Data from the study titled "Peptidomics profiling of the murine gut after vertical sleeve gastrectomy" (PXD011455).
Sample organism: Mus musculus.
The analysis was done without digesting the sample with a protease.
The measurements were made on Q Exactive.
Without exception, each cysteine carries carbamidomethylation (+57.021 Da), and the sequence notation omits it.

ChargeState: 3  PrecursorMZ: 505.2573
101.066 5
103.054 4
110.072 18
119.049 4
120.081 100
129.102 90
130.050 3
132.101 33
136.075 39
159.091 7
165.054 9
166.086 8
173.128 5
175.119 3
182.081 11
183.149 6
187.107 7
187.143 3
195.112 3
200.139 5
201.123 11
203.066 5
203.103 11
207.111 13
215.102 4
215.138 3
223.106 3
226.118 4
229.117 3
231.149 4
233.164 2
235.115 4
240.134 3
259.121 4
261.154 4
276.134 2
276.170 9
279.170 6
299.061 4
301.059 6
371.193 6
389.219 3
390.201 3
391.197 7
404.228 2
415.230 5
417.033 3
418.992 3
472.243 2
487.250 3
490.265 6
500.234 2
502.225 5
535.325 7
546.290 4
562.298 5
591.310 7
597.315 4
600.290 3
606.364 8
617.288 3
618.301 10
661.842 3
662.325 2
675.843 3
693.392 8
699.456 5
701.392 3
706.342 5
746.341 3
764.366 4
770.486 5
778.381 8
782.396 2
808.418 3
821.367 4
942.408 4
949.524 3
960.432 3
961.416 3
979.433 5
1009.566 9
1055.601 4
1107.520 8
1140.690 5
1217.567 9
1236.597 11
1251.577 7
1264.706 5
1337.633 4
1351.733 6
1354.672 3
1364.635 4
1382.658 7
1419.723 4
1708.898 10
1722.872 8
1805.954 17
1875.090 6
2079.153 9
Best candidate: FKDVESDSAKQFL
Conf.: 98%
Alternative assignments: n/a
Chemical formula: C68H104N16O23 | Calculated monoisotopic mass: 1512.7460 Da | Precursor mass error: +2.7 ppm | Share of listed intensity explained: 33% | Cleavages seen: 10 of 12 | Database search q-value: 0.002 | Species: Mus musculus
Peak labels: 120.081 [Imm-F], 132.101 [y1], 276.170 [b2], 279.170 [y2], 389.219 [y3-H2O], 390.201 [y3-NH3], 391.197 [b3], 404.228 [int KQF], 415.230 [int SAKQ], 472.243 [int KDVE], 490.265 [b4], 535.325 [y4], 606.364 [y5], 618.301 [b11^2+], 693.392 [y6], 706.342 [b6], 808.418 [y7], 821.367 [b7], 961.416 [b9-H2O], 979.433 [b9], 1107.520 [b10], 1217.567 [b11-H2O], 1364.635 [b12-H2O], 1382.658 [b12]